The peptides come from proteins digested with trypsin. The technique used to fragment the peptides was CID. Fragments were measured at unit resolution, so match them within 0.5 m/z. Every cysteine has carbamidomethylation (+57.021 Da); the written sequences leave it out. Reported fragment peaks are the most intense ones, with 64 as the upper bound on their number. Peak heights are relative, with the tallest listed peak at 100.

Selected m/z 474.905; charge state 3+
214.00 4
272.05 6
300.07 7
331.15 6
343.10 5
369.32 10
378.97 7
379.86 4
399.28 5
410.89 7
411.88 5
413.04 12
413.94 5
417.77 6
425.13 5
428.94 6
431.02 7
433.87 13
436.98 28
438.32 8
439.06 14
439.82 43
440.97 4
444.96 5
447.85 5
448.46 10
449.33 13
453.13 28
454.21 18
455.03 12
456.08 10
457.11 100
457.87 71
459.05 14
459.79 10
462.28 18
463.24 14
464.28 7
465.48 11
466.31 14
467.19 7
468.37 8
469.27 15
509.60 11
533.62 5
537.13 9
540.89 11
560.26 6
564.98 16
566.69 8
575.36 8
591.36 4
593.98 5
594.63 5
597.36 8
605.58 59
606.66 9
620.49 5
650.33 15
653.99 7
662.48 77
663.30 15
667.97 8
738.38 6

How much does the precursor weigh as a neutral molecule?
1421.693 Da, obtained as 3 × (m/z − 1.00728).

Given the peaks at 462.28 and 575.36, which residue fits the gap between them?
A difference of 113.08 is observed; it matches leucine or isoleucine (L/I), residue mass 113.08.

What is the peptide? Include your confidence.
1. VNERGEYIWEK [confident]

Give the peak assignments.
462.28 = y3 +WEK | 575.36 = y4 +I | 738.38 = y5 +Y | 540.89 = y8(2+) +RGE | 605.58 = y9(2+) +E | 662.48 = y10(2+) +N | 214.00 = b2 +VN | 469.27 = precursor-18(3+)

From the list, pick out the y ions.
y3, y4, y5, y8, y9 and y10.